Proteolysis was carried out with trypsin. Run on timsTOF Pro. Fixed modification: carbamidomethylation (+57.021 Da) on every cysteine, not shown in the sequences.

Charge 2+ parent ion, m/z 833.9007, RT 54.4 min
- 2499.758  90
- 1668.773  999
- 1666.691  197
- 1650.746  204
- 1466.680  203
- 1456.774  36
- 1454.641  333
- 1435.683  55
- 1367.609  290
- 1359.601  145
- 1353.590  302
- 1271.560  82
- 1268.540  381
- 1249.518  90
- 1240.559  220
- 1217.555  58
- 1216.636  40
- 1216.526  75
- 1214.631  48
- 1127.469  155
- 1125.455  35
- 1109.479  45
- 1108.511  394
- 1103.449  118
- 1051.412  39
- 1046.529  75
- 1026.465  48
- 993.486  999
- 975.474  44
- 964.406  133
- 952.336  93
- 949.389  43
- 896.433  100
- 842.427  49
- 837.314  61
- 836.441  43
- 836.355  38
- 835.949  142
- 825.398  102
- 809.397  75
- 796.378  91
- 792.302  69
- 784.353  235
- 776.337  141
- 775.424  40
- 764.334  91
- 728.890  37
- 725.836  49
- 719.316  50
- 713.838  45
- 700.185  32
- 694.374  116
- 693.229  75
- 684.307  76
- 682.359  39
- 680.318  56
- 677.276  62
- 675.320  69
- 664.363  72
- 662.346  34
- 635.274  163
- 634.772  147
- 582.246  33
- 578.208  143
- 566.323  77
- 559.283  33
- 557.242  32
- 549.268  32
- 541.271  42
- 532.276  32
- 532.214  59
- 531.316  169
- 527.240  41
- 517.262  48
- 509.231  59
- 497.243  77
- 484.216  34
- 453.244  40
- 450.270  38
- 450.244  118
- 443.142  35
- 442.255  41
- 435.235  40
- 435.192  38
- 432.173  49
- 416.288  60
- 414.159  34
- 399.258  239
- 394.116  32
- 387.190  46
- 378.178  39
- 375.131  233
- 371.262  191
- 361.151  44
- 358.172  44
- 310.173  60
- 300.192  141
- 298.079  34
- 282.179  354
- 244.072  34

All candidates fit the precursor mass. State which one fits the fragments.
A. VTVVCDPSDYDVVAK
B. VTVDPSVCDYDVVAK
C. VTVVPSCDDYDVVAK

VTVVCDPSDYDVVAK, listed as A.

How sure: near certain
Annotated peaks:
- b3-H2O, 282.179
- b3, 300.192
- a4, 371.262
- VCD internal, 375.131
- b4, 399.258
- y4, 416.288
- y9^2, 497.243
- y5, 531.316
- b5-H2O, 541.271
- b5, 559.283
- PSDYD internal, 578.208
- y11^2, 634.772
- y11^2 M+1, 635.274
- PSDYDV internal, 677.276
- y12^2, 684.307
- y6, 694.374
- y7, 809.397
- prec-NH3^2, 825.398
- y8, 896.433
- y9-H2O, 975.474
- y9, 993.486
- y10, 1108.511
- y11, 1268.540
- y12, 1367.609
- y13, 1466.680
Likely also present: TLTHLDDTEFADYK/2 at m/z 834.89, with y2 310.173, b4 453.244, b5 566.323, b7 796.378, b9 1026.465, y9 1103.449, y10 1216.526, y11 1353.590, b12 1359.601, y12 1454.641